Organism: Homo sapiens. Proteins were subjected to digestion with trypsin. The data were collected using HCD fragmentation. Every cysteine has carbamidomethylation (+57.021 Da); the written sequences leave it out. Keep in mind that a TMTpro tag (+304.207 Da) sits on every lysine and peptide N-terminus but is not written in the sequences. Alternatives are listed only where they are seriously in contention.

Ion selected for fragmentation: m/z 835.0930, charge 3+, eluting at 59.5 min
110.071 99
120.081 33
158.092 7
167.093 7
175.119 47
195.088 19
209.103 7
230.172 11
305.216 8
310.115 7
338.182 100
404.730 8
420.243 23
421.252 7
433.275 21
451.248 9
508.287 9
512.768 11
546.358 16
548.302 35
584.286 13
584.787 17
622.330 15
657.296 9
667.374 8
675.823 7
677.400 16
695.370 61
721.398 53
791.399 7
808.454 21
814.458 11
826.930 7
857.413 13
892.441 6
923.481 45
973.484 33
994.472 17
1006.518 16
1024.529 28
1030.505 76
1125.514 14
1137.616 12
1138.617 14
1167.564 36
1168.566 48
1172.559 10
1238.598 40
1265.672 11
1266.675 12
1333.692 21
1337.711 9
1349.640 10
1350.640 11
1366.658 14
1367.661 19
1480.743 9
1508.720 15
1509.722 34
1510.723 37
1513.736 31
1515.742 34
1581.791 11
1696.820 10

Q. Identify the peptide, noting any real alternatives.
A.
1. DQFLDTLQAHGHDVNSFVR (99%)

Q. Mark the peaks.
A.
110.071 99 imm H
120.081 33 imm F
158.092 7 y1-NH3
167.093 7 internal-HG-CO
175.119 47 y1
195.088 19 internal-HG
209.103 7 internal-AH
230.172 11 none
305.216 8 whole tag
310.115 7 internal-GHD
338.182 100 none
404.730 8 none
420.243 23 b1
421.252 7 y3
433.275 21 none
451.248 9 none
508.287 9 y4
512.768 11 none
546.358 16 none
548.302 35 b2
584.286 13 y10 2+
584.787 17 y10 2+ 13C
622.330 15 y5
657.296 9 none
667.374 8 a3
675.823 7 none
677.400 16 none
695.370 61 b3
721.398 53 y6
791.399 7 none
808.454 21 b4
814.458 11 none
826.930 7 none
857.413 13 none
892.441 6 none
923.481 45 b5
973.484 33 y8
994.472 17 none
1006.518 16 b6-H2O
1024.529 28 b6
1030.505 76 y9
1125.514 14 none
1137.616 12 b7
1138.617 14 b7 13C
1167.564 36 y10
1168.566 48 y10 13C
1172.559 10 none
1238.598 40 y11
1265.672 11 b8
1266.675 12 b8 13C
1333.692 21 none
1337.711 9 none
1349.640 10 y12-NH3
1350.640 11 y12-NH3 13C
1366.658 14 y12
1367.661 19 y12 13C
1480.743 9 none
1508.720 15 none
1509.722 34 none
1510.723 37 none
1513.736 31 none
1515.742 34 none
1581.791 11 none
1696.820 10 none
Probably co-isolated: QLMHSLFGDYR, 2+, precursor 835.94. Ions: y2 338.182, b2 546.358, y5 657.296, b3 677.400, b4 814.458, y7 857.413, y8 994.472, y9 1125.514, b9 1333.692